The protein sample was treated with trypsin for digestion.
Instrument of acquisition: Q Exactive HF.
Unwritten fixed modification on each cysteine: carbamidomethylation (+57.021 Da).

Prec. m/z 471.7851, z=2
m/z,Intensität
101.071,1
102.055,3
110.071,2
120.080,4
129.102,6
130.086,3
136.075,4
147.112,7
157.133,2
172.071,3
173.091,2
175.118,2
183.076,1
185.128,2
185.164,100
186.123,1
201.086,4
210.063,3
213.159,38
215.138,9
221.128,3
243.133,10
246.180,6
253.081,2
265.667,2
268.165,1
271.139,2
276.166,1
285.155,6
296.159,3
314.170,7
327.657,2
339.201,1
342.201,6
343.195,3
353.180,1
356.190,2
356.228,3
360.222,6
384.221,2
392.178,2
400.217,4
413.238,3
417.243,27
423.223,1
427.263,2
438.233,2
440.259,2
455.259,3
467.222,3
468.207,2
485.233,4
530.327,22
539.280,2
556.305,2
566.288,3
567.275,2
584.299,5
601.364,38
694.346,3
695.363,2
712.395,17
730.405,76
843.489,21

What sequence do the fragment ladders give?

The precursor at m/z 471.7851, charge 2+, has a neutral mass of 941.556 Da.

The y ions, taken from the C-terminus, build up from water plus a proton (19.018):
y1 147.112: +128.094 = K
y2 246.180: +99.068 = V
y3 360.222: +114.042 = N
y4 417.243: +57.021 = G
y5 530.327: +113.084 = L/I
y6 601.364: +71.037 = A
y7 730.405: +129.041 = E
y8 843.489: +113.084 = L/I
How far from the last y ion to MH+? 99.07 = V

The b ions, taken from the N-terminus, build up from a proton (1.007):
b2 213.159: +212.152 = a gap, perhaps L/I + V
b3 342.201: +129.042 = E
b4 413.238: +71.037 = A

The peptide assignment is VLEALGNVK, for which the calculated mass is 941.555 Da. The steps do not tell L from I, so the letters chosen there are not shown by the ladders.

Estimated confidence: 99%
Marked peaks:
m/z 102.055: imm E
m/z 129.102: y1-H2O
m/z 130.086: y1-NH3
m/z 147.112: y1
m/z 157.133: int AL-CO
m/z 172.071: int GN
m/z 173.091: int EA-CO
m/z 183.076: int EA-H2O
m/z 185.128: int AL
m/z 185.164: a2
m/z 201.086: int EA
m/z 213.159: b2
m/z 215.138: int LE-CO
m/z 243.133: int LE
m/z 246.180: y2
m/z 265.667: y5++
m/z 271.139: int GNV
m/z 285.155: int LGN
m/z 296.159: int LEA-H2O
m/z 314.170: int LEA
m/z 342.201: b3
m/z 343.195: y3-NH3
m/z 356.190: int ALGN
m/z 360.222: y3
m/z 384.221: int LGNV
m/z 400.217: y4-NH3
m/z 413.238: b4
m/z 417.243: y4
m/z 530.327: y5
m/z 601.364: y6
m/z 712.395: y7-H2O
m/z 730.405: y7
m/z 843.489: y8